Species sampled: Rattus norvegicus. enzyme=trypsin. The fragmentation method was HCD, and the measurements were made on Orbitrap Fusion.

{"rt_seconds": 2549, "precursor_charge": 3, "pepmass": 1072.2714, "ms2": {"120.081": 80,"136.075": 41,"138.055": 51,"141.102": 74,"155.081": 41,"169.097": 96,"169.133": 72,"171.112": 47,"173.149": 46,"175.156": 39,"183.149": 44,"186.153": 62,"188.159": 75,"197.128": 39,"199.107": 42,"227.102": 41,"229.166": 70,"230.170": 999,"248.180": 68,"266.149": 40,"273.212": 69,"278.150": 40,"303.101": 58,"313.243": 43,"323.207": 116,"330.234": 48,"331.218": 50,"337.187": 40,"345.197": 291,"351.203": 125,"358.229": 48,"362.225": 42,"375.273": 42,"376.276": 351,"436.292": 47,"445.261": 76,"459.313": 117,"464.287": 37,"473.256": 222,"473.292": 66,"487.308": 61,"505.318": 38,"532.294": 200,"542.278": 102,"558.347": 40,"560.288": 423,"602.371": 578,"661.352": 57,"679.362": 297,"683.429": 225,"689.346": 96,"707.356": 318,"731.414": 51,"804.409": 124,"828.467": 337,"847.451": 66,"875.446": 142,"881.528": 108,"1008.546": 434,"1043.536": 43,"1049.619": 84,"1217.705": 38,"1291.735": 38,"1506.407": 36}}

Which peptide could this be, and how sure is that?
1. (+229.16)-DQSFPAPAPTPLK(+229.16)DPGPVIPEPEK(+229.16) (confidence 0.99)

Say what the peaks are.
ion	m/z
Imm-F	120.081
int. PA-CO	141.102
int. PG	155.081
int. PA	169.097
int. PV-CO	169.133
int. PT-CO	171.112
int. PV	197.128
int. PT	199.107
int. PE	227.102
tag ion	230.170
int. PAP	266.149
int. PAPA	337.187
b1	345.197
int. PGPV	351.203
y1	376.276
a2	445.261
int. PGPVI	464.287
b2	473.256
int. K(+229.16)D	473.292
y2-H2O	487.308
y2	505.318
a3	532.294
b3-H2O	542.278
b3	560.288
y3	602.371
a4	679.362
int. PLK(+229.16)D	683.429
b4-H2O	689.346
b4	707.356
y4	731.414
b5	804.409
y5	828.467
a6	847.451
b6	875.446
int. PTPLK(+229.16)D	881.528
b8	1043.536
y10	1291.735

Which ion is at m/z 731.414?
Ion: y4. m/z: 731.414. Corresponds to the last 4 residues (EPEK), charge 1+.

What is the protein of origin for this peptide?
Microtubule-associated protein 6 (Map6, Q63560), residues 756 to 779.

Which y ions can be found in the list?
y1, y2, y3, y4, y5 and y10.

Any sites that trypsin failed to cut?
Missed cleavage count: 1; located after K13.